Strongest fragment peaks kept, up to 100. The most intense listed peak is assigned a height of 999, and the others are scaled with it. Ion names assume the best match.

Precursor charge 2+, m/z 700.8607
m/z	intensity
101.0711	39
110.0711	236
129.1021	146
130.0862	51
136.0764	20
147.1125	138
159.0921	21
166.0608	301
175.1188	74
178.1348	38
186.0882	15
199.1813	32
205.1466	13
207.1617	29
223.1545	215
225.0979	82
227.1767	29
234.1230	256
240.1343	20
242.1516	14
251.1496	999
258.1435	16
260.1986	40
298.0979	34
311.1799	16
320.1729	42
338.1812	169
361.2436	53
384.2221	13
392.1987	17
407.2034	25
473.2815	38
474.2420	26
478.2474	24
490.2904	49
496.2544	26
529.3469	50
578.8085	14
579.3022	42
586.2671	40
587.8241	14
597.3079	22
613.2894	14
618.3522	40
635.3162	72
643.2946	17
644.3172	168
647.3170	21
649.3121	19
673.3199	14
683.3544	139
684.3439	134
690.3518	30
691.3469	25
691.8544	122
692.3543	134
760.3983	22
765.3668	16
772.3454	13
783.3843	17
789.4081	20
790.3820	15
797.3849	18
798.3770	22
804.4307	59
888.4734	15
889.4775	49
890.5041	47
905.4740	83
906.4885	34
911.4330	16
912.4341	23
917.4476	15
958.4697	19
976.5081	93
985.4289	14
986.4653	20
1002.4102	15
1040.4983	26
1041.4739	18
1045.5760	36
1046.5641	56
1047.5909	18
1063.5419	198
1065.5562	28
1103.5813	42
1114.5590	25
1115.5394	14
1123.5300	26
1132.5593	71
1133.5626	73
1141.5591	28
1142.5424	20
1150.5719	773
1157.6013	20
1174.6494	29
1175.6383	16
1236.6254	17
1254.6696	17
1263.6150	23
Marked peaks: Imm-Q = 101.0711; Imm-H = 110.0711; y1-H2O = 129.1021; y1-NH3 = 130.0862; y1 = 147.1125; Imm-W = 159.0921; a2 = 223.1545; int. HS = 225.0979; b2 = 251.1496; y2 = 260.1986; b3-H2O = 320.1729; b3 = 338.1812; y3 = 361.2436; b7 2+ = 392.1987; b4-H2O = 407.2034; b5-H2O = 478.2474; y4 = 490.2904; b5 = 496.2544; b6 = 597.3079; y5 = 618.3522; y11-H2O 2+ = 635.3162; y11 2+ = 644.3172; parent-H2O 2+ = 691.8544; parent-NH3 2+ = 692.3543; b7-H2O = 765.3668; b7 = 783.3843; y6 = 804.4307; y7 = 905.4740; b8 = 911.4330; y8 = 976.5081; b9 = 1040.4983; y9 = 1063.5419; b10-H2O = 1123.5300; y10-H2O = 1132.5593; y10-NH3 = 1133.5626; y10 = 1150.5719; b11-H2O = 1236.6254
Proposed peptide: LHSSATWQETLK, very strong, 99%
PTMs: none; Molecular formula: C62H97N17O20; Calculated monoisotopic mass: 1399.7096 Da; Precursor mass error: -1.9 ppm; Matched intensity: 66%; Observed mass: 1399.707 Da; Residues the ladder does not order: none

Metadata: Proteins were digested with trypsin. Spectra were recorded on Orbitrap Exploris 480 using HCD fragmentation.